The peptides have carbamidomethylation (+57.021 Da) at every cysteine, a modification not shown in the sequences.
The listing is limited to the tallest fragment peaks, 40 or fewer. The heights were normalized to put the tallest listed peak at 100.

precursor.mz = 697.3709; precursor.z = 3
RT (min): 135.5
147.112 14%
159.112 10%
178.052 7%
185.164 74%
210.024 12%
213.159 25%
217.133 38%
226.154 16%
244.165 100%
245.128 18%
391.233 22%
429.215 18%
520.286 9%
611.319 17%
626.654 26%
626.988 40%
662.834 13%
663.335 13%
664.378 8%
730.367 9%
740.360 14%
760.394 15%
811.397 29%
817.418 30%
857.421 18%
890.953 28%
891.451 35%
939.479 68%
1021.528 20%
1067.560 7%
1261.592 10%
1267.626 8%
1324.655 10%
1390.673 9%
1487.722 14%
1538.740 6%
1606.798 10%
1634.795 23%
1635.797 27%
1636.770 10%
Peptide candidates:
1) VLPFNNLRDPIAEGYFPK, almost certain
PTMs: none
Formula: C99H148N24O26
Theoretical neutral mass: 2089.0997 Da
Share of listed intensity explained: 71%
Cleavages seen: 11 of 17
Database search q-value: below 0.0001
Protein's organism: Drosophila melanogaster
Measured neutral mass: 2089.091 Da
Fragment matches:
147.112 14% <y1>
159.112 10% <?>
178.052 7% <?>
185.164 74% <a2>
210.024 12% <?>
213.159 25% <b2>
217.133 38% <internal PF-CO>
226.154 16% <y2-H2O>
244.165 100% <y2>
245.128 18% <internal PF>
391.233 22% <y3>
429.215 18% <?>
520.286 9% <?>
611.319 17% <y5>
626.654 26% <y16^3+>
626.988 40% <y16^3+ isotope>
662.834 13% <?>
663.335 13% <?>
664.378 8% <?>
730.367 9% <?>
740.360 14% <y6>
760.394 15% <y13^2+>
811.397 29% <y7>
817.418 30% <y14^2+>
857.421 18% <?>
890.953 28% <y15^2+>
891.451 35% <y15^2+ isotope>
939.479 68% <y16^2+>
1021.528 20% <y9>
1067.560 7% <?>
1261.592 10% <?>
1267.626 8% <?>
1324.655 10% <?>
1390.673 9% <?>
1487.722 14% <?>
1538.740 6% <?>
1606.798 10% <?>
1634.795 23% <?>
1635.797 27% <?>
1636.770 10% <?>

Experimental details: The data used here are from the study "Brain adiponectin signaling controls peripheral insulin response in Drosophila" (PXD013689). The sample was taken from Drosophila melanogaster. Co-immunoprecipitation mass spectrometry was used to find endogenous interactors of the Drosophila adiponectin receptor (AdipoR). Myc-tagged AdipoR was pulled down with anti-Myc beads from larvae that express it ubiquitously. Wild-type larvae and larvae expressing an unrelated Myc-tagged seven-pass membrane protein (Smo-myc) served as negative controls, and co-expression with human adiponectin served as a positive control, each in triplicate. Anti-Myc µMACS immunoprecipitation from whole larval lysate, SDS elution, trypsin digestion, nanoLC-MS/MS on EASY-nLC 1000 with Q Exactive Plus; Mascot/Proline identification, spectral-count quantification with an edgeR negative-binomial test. Recorded for this sample: material: whole larvae lysate; extract: anti-Myc immunoprecipitation. Enzyme used for proteolysis: trypsin.